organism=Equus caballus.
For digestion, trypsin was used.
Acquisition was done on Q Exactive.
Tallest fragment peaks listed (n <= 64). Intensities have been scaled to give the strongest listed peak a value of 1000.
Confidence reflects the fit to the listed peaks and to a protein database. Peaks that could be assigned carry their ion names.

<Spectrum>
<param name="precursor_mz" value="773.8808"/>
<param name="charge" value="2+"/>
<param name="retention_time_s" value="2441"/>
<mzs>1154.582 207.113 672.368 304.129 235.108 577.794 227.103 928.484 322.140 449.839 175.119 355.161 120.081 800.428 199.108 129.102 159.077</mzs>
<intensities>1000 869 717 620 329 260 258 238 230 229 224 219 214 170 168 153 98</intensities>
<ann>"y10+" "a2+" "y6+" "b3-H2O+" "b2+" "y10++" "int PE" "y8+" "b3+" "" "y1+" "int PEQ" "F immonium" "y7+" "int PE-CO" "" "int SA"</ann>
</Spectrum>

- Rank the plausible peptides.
  SFSAPEQQPSALER - secure

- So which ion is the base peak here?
  The peak at m/z 1154.582 comes from y10+, that is, the last 10 residues (PEQQPSALER), charge 1+.